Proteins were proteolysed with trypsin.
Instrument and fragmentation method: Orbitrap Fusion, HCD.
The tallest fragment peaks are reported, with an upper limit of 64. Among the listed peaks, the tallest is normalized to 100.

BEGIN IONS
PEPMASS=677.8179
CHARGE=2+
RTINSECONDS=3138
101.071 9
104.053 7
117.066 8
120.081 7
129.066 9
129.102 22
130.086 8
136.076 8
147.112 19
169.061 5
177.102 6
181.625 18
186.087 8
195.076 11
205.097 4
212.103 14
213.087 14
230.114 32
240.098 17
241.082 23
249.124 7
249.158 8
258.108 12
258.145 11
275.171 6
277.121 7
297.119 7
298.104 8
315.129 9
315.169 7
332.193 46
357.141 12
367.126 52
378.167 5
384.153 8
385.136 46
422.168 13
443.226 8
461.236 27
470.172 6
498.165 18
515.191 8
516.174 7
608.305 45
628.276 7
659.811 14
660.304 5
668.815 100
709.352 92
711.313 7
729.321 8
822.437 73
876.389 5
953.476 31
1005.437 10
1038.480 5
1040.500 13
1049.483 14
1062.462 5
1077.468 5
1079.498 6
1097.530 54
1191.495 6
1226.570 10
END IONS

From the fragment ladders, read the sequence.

A neutral mass of 1353.621 Da follows from the precursor at m/z 677.8179 with charge 2+.

y ladder, starting at 19.018 for water plus a proton, read from the C-terminus:
y1 147.112: +128.094 = K
y2 275.171: +128.059 = Q
y3 332.193: +57.022 = G
y4 461.236: +129.043 = E
y5 608.305: +147.069 = F
y6 709.352: +101.047 = T
y7 822.437: +113.085 = L/I
y8 953.476: +131.039 = M
y9 1040.500: +87.024 = S
y10 1097.530: +57.030 = G
y11 1226.570: +129.040 = E
Intact peptide (MH+) less the final y ion: 128.06 = Q

We read the b series from the N-terminus, starting from a proton (1.007):
b2 258.108: +257.101 = a gap that may be A + W, or E + Q (this step gives no order)
b3 315.129: +57.021 = G

The matching sequence is QEGSMLTFEGQK, which has a calculated mass of 1353.623 Da. These steps cannot tell L from I.

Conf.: 99%
Peaks accounted for: 668.815 p-H2O²⁺, 709.352 y_6, 822.437 y_7, 1097.530 y_10, 385.136 b_4-NH3, 332.193 y_3, 608.305 y_5, 230.114 a_2, 953.476 y_8, 461.236 y_4, 241.082 b_2-NH3, 129.102 y_1-H2O, 147.112 y_1, 240.098 b_2-H2O, 1040.500 y_9, 258.108 b_2, 258.145 y_2-NH3, 1226.570 y_11, 1005.437 b_9-H2O, 101.071 a_1, 315.129 b_3, 729.321 b_7-H2O, 443.226 y_4-H2O, 130.086 y_1-NH3, 384.153 b_4-H2O, 186.087 internal GQ, 515.191 b_5-H2O, 298.104 b_3-NH3, 249.124 internal TF, 628.276 b_6-H2O, 297.119 b_3-H2O, 315.169 y_3-NH3, 120.081 imm. F, 277.121 internal FE, 516.174 b_5-NH3, 104.053 imm. M, 1191.495 b_11-NH3, 275.171 y_2, 876.389 b_8-H2O, 378.167 internal TFE, 1062.462 b_10-H2O